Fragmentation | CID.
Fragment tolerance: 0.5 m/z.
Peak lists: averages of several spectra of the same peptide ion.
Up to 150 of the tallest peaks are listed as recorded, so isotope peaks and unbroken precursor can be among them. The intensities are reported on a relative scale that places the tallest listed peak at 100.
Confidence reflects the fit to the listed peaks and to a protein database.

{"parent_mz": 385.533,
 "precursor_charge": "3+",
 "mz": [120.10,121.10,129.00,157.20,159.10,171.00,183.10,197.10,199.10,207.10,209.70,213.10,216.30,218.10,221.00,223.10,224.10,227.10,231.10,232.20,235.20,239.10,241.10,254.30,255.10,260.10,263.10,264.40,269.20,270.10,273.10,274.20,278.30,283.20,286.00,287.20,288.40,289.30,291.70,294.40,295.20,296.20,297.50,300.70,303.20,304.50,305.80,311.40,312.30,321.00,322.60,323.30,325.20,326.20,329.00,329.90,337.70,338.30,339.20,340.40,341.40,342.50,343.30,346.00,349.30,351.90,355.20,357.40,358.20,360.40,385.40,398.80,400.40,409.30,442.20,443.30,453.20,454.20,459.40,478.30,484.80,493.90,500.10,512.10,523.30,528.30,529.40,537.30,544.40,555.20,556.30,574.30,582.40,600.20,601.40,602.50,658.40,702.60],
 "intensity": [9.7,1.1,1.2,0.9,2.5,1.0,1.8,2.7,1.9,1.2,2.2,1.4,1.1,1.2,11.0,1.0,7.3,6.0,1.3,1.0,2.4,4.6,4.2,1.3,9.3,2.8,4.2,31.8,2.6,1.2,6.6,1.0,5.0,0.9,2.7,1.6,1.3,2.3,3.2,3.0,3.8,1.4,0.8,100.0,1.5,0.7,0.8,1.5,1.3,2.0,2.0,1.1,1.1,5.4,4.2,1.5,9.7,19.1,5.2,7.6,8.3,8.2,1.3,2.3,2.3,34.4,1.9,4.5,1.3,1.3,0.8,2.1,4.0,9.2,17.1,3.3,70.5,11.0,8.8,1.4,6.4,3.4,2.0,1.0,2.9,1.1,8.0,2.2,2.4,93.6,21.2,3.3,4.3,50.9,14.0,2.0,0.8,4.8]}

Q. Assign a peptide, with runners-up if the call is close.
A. KPESIFDYR - 98%

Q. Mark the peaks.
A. 300.70 y4++; 555.20 b5; 453.20 y3; 600.20 y4; 351.90 b6++; 556.30 b5 M+1; 338.30 y2; 442.20 b4; 454.20 y3 M+1; 120.10 imm(F); 409.30 b7++; 443.30 b4 M+1